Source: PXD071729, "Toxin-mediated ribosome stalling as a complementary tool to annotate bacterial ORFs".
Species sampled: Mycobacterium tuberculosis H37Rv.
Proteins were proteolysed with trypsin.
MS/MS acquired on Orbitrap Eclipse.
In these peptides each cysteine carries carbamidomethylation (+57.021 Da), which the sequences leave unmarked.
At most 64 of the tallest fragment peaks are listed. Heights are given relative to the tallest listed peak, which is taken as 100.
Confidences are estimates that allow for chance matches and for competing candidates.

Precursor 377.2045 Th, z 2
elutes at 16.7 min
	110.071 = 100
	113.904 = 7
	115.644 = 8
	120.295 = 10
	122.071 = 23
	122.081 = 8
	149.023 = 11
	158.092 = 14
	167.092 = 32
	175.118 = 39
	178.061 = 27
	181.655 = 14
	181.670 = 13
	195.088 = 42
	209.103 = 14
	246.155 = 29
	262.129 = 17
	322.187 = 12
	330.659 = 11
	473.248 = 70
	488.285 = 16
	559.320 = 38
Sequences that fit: {"GHAIEAR": 0.98}
Precursor error: +2.0 ppm
Bond coverage: 4 of 6
From protein: Biotin-dependent 3-methylcrotonyl-coenzyme A carboxylase alpha1 subunit (accA1, P9WPQ3)
Organism: Mycobacterium tuberculosis
Order not fixed by the main ion series: G1-H2, I4-E5
Annotated peaks: y1 175.118 | y2 246.155 | y4 488.285 | y5 559.320 | b2 195.088 | y1-NH3 158.092 | a2 167.092 | int(HA) 209.103 | int(HAI) 322.187 | immonium H 110.071